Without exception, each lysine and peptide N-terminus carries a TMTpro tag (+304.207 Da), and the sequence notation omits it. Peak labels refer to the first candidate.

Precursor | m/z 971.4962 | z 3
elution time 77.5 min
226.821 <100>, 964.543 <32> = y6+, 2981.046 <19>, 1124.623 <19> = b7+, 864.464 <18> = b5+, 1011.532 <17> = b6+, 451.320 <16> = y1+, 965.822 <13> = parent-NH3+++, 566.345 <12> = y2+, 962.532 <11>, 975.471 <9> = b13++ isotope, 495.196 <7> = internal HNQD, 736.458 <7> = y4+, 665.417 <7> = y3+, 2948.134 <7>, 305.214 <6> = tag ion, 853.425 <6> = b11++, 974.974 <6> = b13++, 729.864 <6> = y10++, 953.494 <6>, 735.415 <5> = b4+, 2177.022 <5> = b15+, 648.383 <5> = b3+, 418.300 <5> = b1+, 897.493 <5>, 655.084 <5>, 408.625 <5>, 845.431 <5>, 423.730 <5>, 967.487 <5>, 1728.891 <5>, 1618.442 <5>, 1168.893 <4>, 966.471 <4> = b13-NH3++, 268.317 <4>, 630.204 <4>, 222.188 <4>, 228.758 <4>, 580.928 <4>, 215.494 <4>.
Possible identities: {"ITESEFLW[+15.9949]QHNQDPMAVDK": "moderate, 70%", "ITESEFLWQHNQDPM[+15.9949]AVDK": "very weak, 20%", "ITESEFLWQH[+15.9949]NQDPMAVDK": "very weak, 5%"}
Neutral mass: 2911.467 Da

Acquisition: Proteins were proteolysed with trypsin. MS instrument: Orbitrap Fusion Lumos.